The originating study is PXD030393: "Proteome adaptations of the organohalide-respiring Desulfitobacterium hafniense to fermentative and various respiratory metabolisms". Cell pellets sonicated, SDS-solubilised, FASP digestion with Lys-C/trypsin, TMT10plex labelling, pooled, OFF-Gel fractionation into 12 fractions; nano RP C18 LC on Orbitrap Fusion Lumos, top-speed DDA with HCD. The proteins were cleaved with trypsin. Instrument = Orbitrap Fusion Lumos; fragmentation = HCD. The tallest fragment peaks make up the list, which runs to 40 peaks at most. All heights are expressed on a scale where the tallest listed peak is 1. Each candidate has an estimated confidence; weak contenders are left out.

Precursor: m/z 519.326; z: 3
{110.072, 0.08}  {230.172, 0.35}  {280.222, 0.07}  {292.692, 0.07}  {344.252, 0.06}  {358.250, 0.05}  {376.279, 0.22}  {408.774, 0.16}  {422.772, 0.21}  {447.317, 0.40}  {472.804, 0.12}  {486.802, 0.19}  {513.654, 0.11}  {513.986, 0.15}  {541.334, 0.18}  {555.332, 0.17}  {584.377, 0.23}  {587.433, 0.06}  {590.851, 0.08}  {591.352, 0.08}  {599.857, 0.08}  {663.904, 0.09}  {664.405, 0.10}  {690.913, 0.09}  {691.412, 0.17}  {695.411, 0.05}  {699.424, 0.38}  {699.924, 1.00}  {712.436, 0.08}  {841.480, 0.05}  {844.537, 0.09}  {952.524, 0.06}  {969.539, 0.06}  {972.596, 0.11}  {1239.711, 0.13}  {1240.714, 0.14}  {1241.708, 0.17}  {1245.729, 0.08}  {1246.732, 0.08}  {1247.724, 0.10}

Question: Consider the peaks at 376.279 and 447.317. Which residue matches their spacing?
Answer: The interval measures 71.038 and matches alanine (A), residue mass 71.037.

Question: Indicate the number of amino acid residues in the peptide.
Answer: 7 residues in total.

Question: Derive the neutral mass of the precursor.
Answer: It comes to 1554.956 Da, via (m/z − 1.00728) × 3.

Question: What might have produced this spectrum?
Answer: (+229.16)-K(+229.16)QEQHAK(+229.16)
Chance of being right: 0.99

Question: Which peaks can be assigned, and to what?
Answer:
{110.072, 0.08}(immonium H)  {230.172, 0.35}(cleaved tag)  {280.222, 0.07}(?)  {292.692, 0.07}(y3++)  {344.252, 0.06}(?)  {358.250, 0.05}(b2++)  {376.279, 0.22}(y1)  {408.774, 0.16}(?)  {422.772, 0.21}(b3++)  {447.317, 0.40}(y2)  {472.804, 0.12}(?)  {486.802, 0.19}(b4++)  {513.654, 0.11}(parent-NH3+++)  {513.986, 0.15}(parent-NH3+++ iso1)  {541.334, 0.18}(?)  {555.332, 0.17}(b5++)  {584.377, 0.23}(y3)  {587.433, 0.06}(b1)  {590.851, 0.08}(b6++)  {591.352, 0.08}(b6++ iso1)  {599.857, 0.08}(?)  {663.904, 0.09}(?)  {664.405, 0.10}(?)  {690.913, 0.09}(?)  {691.412, 0.17}(?)  {695.411, 0.05}(y4-NH3)  {699.424, 0.38}(?)  {699.924, 1.00}(?)  {712.436, 0.08}(y4)  {841.480, 0.05}(y5)  {844.537, 0.09}(b3)  {952.524, 0.06}(?)  {969.539, 0.06}(y6)  {972.596, 0.11}(b4)  {1239.711, 0.13}(?)  {1240.714, 0.14}(?)  {1241.708, 0.17}(?)  {1245.729, 0.08}(?)  {1246.732, 0.08}(?)  {1247.724, 0.10}(?)

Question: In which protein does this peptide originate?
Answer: Trigger factor 1 (tig1, Q24SJ8), residues 145 to 151.

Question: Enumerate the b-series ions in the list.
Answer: b1, b2, b3, b4, b5 and b6.

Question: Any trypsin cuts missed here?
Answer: Missed after K1; count 1.

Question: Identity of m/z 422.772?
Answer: Ion b3++ is the peak at m/z 422.772: the first 3 residues (KQE), charge 2+.